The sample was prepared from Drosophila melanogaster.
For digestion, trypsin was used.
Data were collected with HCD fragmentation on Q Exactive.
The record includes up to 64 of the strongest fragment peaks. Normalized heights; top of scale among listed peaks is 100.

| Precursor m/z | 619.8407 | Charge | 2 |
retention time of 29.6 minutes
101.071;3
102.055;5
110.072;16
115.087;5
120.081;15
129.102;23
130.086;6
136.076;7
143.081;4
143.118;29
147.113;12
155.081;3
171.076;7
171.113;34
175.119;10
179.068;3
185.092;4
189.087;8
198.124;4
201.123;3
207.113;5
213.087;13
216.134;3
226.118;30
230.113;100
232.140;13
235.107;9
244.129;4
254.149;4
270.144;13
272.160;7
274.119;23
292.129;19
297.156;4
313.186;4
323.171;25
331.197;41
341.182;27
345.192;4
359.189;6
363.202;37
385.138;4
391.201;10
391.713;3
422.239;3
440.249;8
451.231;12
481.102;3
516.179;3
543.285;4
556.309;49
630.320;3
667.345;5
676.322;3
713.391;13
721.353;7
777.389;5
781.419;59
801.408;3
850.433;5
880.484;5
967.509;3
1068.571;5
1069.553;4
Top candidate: AVTSVPQPQPSK (confidence 99%)
PTMs: none
Elemental formula: C54H91N15O18
Intensity explained: 45%
Organism: Drosophila melanogaster
Precursor neutral mass: 1237.667 Da
Assignments:
101.071;3 immonium Q
102.055;5 unassigned
110.072;16 unassigned
115.087;5 unassigned
120.081;15 unassigned
129.102;23 y1-H2O
130.086;6 y1-NH3
136.076;7 unassigned
143.081;4 unassigned
143.118;29 a2
147.113;12 y1
155.081;3 unassigned
171.076;7 unassigned
171.113;34 b2
175.119;10 unassigned
179.068;3 unassigned
185.092;4 unassigned
189.087;8 unassigned
198.124;4 unassigned
201.123;3 unassigned
207.113;5 unassigned
213.087;13 unassigned
216.134;3 y2-H2O
226.118;30 unassigned
230.113;100 unassigned
232.140;13 unassigned
235.107;9 unassigned
244.129;4 unassigned
254.149;4 b3-H2O
270.144;13 unassigned
272.160;7 b3
274.119;23 unassigned
292.129;19 unassigned
297.156;4 unassigned
313.186;4 y3-H2O
323.171;25 internal PQP
331.197;41 y3
341.182;27 b4-H2O
345.192;4 unassigned
359.189;6 b4
363.202;37 unassigned
385.138;4 unassigned
391.201;10 unassigned
391.713;3 unassigned
422.239;3 internal VPQP
440.249;8 b5-H2O
451.231;12 internal PQPQ
481.102;3 unassigned
516.179;3 unassigned
543.285;4 unassigned
556.309;49 y5
630.320;3 unassigned
667.345;5 y6-NH3
676.322;3 unassigned
713.391;13 unassigned
721.353;7 unassigned
777.389;5 unassigned
781.419;59 y7
801.408;3 unassigned
850.433;5 unassigned
880.484;5 y8
967.509;3 unassigned
1068.571;5 y10
1069.553;4 unassigned